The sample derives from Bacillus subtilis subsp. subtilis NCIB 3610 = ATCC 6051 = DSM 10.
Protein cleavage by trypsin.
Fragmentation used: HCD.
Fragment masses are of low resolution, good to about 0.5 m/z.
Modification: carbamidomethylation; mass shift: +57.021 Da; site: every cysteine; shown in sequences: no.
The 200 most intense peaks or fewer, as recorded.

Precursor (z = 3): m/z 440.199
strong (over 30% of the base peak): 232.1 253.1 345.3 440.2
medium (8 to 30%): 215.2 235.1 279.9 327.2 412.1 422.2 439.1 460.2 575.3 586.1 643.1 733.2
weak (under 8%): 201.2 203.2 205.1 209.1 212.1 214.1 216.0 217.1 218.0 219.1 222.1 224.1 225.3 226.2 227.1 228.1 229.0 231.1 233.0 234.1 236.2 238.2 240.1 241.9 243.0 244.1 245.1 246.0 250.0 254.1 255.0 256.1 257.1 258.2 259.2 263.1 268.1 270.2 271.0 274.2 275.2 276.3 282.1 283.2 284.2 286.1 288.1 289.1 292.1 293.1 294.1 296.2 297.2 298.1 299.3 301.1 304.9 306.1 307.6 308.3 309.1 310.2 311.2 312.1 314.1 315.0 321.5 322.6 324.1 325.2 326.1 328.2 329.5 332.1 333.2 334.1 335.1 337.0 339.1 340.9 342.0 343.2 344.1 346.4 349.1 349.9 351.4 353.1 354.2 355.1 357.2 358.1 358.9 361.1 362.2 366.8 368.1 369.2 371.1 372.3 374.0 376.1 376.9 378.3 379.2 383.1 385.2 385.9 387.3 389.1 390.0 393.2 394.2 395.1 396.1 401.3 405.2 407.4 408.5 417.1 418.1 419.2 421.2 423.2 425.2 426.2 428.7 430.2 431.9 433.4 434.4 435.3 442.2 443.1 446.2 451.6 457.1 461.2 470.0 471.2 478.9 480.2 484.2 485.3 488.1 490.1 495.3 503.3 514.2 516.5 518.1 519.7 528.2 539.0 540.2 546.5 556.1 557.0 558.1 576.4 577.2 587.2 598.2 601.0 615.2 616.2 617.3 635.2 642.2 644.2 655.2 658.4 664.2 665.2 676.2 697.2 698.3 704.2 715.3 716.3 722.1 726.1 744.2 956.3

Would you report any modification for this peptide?
Nope.

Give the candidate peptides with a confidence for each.
DHWFGTDDLGR (near certain, 99%)

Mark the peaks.
232.1 [y2], 345.3 [y3], 253.1 [b2], 460.2 [y4], 575.3 [y5], 643.1 [b5], 327.2 [y3-H2O], 733.2 [y7], 586.1 [b4], 461.2 [y4 isotope], 676.2 [y6], 434.4 [p-H2O+++], 576.4 [y5 isotope], 587.2 [b4 isotope], 644.2 [b5 isotope], 744.2 [b6]

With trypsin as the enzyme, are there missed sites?
The peptide contains none.

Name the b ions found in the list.
b2, b4, b5 and b6.